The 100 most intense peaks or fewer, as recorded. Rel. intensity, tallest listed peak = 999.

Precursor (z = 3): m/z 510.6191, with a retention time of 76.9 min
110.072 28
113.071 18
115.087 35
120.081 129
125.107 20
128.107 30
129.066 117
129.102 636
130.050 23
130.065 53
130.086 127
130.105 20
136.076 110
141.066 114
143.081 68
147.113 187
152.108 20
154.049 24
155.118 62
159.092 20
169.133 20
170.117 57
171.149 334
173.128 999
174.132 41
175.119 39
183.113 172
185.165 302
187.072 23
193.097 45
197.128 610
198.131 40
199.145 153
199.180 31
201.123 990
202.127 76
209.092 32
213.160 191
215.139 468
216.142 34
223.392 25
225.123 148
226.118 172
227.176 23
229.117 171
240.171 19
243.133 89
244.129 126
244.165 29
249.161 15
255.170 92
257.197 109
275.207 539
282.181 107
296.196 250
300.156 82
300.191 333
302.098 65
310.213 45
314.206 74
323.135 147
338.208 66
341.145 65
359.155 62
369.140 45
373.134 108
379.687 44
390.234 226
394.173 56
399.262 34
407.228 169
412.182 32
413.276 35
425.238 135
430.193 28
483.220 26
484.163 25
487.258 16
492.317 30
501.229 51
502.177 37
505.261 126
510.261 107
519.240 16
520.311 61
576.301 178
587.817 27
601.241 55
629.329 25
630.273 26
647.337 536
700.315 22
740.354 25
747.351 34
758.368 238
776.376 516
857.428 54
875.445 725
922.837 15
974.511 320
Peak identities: 147.113 y1, 275.207 y2, 390.234 y3, 505.261 y4, 576.301 y5, 647.337 y6, 776.376 y7, 875.445 y8, 974.511 y9, 587.817 y11^2+, 243.133 b2, 129.102 y1-H2O, 130.086 y1-NH3, 257.197 y2-H2O, 244.129 y4-H2O^2+, 629.329 y6-H2O, 758.368 y7-H2O, 379.687 y7-H2O^2+, 857.428 y8-H2O, 225.123 b2-H2O, 338.208 b3-H2O, 425.238 b4-H2O, 215.139 a2, 282.181 internal SLV-H2O, 296.196 internal LLS-H2O, 300.156 internal VEA, 300.191 internal SLV, 302.098 internal ADD, 314.206 internal LLS, 359.155 internal DDK, 373.134 internal AADD, 399.262 internal SLVV, 413.276 internal LSLV, 430.193 internal ADDK, 216.142 a2 iso1
Sequences that fit:
  ELLSLVVEAADDKK (0.99)
PTMs: none; Molecular formula: C67H116N16O24; Cleavages seen: 11 of 13; Measured neutral mass: 1528.835 Da; Order not fixed by the main ion series: E1-L2, S4-L5

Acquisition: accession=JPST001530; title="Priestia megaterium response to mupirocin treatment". Sample organism: Priestia megaterium NBRC 15308 = ATCC 14581. The sample: strain: NBRC 15308 (ATCC 14581). Proteins were subjected to digestion with trypsin. What were the spectra measured on? Q Exactive.